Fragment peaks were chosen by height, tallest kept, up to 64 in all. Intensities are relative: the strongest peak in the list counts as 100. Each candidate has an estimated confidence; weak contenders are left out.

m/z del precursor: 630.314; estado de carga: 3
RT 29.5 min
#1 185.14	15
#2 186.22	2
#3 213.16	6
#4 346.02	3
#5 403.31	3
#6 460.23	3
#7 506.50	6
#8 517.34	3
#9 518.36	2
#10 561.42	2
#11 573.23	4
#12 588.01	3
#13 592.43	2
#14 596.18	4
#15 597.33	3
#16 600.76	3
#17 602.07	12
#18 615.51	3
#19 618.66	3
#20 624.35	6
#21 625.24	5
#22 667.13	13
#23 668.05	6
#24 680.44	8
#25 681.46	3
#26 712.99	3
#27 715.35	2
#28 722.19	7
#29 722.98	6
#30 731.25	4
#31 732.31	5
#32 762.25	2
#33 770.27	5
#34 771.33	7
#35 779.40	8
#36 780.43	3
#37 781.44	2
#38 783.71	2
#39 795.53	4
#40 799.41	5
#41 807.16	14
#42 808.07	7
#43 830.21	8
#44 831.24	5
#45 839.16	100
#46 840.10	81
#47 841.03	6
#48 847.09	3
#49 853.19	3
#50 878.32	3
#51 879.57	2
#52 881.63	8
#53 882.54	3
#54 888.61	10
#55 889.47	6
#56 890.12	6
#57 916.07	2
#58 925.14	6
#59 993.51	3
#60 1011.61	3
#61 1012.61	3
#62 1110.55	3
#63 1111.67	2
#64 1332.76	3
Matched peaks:
y5: 680.44
y6 +V: 779.40
y9 2+ +KDV: 561.42
y11 +PN: 1332.76
y11 2+: 667.13
y13 2+ +EQ: 795.53
y14 2+ +S: 839.16
y15 2+ +V: 888.61
b2 +LV: 213.16
b9: 1011.61
b9 2+: 506.50
b10 +V: 1110.55
b14 2+: 807.16
a2: 185.14
y5 iso1: 681.46
y6 iso1: 780.43
Interpretation: LVSEQPNKDVVEQM(ox)EK (0.99)
PTMs: oxidation on M14
Monoisotopic mass: 1887.9248 Da
Share of listed intensity explained: 42%
Source protein: Kinectin (KTN1, Q86UP2)
Protein positions: 720-735
Species: Homo sapiens
Measured neutral mass: 1887.920 Da
Specificity: one end was not made by the enzyme

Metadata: Organism of origin: Homo sapiens. Experimental condition: strain: HEK293 Flp-In T-REx; material: centrosome-nucleus complexes; extract: streptavidin pull-down (BioID). Digestion was done with trypsin. MS/MS on Orbitrap Fusion, fragmentation by CID. Fragment m/z values are accurate only to about 0.5.